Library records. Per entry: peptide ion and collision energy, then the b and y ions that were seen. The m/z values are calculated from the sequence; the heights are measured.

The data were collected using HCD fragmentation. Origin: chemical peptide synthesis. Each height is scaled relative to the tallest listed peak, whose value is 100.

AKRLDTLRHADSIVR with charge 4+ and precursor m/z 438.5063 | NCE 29
175.119 17 y1
178.624 1 b3 2+
194.139 2 y3 2+
200.139 2 b2
237.655 2 y4 2+
274.187 52 y2
292.679 21 b5 2+
318.866 2 b8 3+
330.687 1 y6 2+
343.203 3 b6 2+
356.240 2 b3
364.553 9 b9 3+
387.271 19 y3
388.232 7 b10 3+
389.891 38 y10 3+
399.217 5 y7 2+
426.574 100 b11 3+
455.585 17 b12 3+
474.303 68 y4
477.267 11 y8 2+
477.796 19 b8 2+
517.962 36 y13 3+
533.809 13 y9 2+
546.325 39 b9 2+
560.660 55 y14 3+
581.844 5 b10 2+
584.352 52 b5
589.330 27 y5
639.357 19 b11 2+
641.847 5 y11 2+
660.367 6 y6
682.873 18 b12 2+
698.389 2 y12 2+
739.415 4 b13 2+
797.426 2 y7

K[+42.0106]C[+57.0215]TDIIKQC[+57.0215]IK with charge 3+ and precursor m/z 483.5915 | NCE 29
147.113 21 y1
260.197 5 y2
274.113 2 b4 2+
331.143 23 b2
338.694 11 y5 2+
395.236 16 y6 2+
420.228 13 y3
432.191 6 b3
451.778 29 y7 2+
509.292 10 y8 2+
515.273 2 b8 2+
547.218 48 b4
548.286 27 y4
559.816 58 y9 2+
595.289 6 b9 2+
639.831 100 y10 2+
660.302 31 b5
676.381 71 y5
773.386 6 b6
789.465 25 y6
902.549 5 y7
1017.576 6 y8

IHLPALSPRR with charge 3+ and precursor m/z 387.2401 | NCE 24
175.119 4 y1
251.150 38 b2
350.217 7 y6 2+
364.234 12 b3
398.743 86 y7 2+
428.273 2 y3
455.285 100 y8 2+
515.305 2 y4
523.815 12 y9 2+
532.324 2 b5
628.389 2 y5
699.426 1 y6
796.479 3 y7